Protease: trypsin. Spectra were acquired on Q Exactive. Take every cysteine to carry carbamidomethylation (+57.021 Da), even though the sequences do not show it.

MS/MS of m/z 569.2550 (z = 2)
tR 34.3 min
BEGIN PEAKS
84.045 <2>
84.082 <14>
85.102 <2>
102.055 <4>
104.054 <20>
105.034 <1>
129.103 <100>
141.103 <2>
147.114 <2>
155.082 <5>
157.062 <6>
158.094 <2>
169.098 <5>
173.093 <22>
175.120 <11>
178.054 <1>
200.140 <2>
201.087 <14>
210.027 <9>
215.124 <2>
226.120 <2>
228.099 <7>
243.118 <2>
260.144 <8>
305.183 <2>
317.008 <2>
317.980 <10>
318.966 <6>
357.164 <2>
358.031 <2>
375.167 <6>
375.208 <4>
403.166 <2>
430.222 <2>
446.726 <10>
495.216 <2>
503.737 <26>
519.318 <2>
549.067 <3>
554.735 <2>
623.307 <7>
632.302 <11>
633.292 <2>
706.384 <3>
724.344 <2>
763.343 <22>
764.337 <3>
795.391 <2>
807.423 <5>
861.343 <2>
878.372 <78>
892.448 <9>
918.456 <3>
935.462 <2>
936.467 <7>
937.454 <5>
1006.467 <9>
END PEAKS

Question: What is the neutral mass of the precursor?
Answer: That works out to 1136.495 Da: (m/z − 1.00728) × 2.

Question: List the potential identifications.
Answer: MKDMQEAER
P(correct): 0.99
Other candidates: nothing close

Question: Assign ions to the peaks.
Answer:
mz,ion
84.045,E-18 immonium
84.082,K-17 immonium
102.055,E immonium
104.054,M immonium
158.094,y1-17
173.093,internal EA-28
175.120,y1
201.087,internal EA
243.118,b2-17
260.144,b2
357.164,b3-18
375.167,b3
503.737,y8^2+
632.302,y5
763.343,y6
861.343,y7-17
878.372,y7
1006.467,y8

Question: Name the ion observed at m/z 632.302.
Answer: The peak at m/z 632.302 belongs to y5, i.e. the last 5 residues (QEAER), charge 1+.

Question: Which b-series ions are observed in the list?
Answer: b2 and b3.